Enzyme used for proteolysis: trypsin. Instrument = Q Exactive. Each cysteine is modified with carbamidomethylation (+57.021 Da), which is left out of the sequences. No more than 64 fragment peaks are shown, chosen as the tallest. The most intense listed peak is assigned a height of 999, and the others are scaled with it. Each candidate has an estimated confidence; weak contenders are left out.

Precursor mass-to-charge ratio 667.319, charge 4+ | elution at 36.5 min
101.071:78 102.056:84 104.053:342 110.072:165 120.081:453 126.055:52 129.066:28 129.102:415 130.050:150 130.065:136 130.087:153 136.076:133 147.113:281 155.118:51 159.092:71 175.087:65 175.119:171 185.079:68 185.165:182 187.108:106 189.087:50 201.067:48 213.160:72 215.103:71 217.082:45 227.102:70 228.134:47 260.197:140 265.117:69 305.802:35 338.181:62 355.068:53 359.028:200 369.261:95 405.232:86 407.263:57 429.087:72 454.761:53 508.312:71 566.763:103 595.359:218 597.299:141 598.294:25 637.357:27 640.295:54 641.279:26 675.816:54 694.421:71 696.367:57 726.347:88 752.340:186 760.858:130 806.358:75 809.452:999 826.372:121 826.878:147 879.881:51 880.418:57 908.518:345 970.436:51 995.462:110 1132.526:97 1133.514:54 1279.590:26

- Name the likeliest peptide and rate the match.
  {"LVRPEVDVM[Oxidation]CTAFHDNEETFLK": 0.99}

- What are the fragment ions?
  immonium E (102.056) | immonium M (104.053) | immonium H (110.072) | immonium F (120.081) | y1-H2O+ (129.102) | y1-NH3+ (130.087) | y1+ (147.113) | a2+ (185.165) | internal VD-CO (187.108) | b2+ (213.160) | internal VD (215.103) | internal PE (227.102) | y2+ (260.197) | b3+ (369.261) | b7++ (405.232) | y3+ (407.263) | b8++ (454.761) | y4+ (508.312) | y9++ (566.763) | b5+ (595.359) | y5+ (637.357) | y10++ (640.295) | y11++ (675.816) | b6+ (694.421) | y12++ (726.347) | y13++ (806.358) | b7+ (809.452) | y14++ (879.881) | b8+ (908.518) | y8+ (995.462) | y9+ (1132.526) | y10+ (1279.590)

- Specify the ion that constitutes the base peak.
  The ion b7+ accounts for m/z 809.452: the first 7 residues (LVRPEVD), charge 1+.

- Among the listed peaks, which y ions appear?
  y1, y2, y3, y4, y5, y8, y9, y10, y11, y12, y13 and y14.

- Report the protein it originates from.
  Albumin (ALB, P02768), residues 139 to 160.

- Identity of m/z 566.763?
  m/z: 566.763 | Ion: y9++ | Description: the last 9 residues (HDNEETFLK), charge 2+